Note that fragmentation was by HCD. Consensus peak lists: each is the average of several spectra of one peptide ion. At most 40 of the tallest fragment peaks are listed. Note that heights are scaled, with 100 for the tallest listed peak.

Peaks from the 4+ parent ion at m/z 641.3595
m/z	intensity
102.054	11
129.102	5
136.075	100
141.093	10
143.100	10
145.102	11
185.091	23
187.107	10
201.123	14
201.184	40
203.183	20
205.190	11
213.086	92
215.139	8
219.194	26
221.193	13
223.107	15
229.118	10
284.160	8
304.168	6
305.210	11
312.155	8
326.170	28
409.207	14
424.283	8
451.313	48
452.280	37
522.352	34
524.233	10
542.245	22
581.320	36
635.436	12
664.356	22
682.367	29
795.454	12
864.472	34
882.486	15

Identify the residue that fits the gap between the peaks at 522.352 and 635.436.
With a residue mass of 113.084, leucine or isoleucine (L/I) matches the gap of 113.084.

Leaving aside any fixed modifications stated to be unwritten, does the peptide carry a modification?
Yes. Reportable: an iTRAQ 8-plex tag on the N-terminus and an iTRAQ 8-plex tag on K17.

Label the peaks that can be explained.
102.054 → immonium E
136.075 → immonium Y
185.091 → int PD-CO
201.123 → int LS
213.086 → int PD
215.139 → int TL
229.118 → int DL
305.210 → cleaved tag
326.170 → int LPD
424.283 → a1
451.313 → y1
452.280 → b1
522.352 → y2
542.245 → int PDLTD
581.320 → b2
635.436 → y3
664.356 → b3-H2O
682.367 → b3
795.454 → b4
864.472 → b5-H2O
882.486 → b5

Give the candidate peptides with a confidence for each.
1. (itraq8)-FETLSYLPDLTDVELAK(itraq8), 99%

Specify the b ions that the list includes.
b1, b2, b3, b4 and b5.

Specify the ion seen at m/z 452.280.
m/z 452.280 corresponds to b1, i.e. the first residue (F), charge 1+.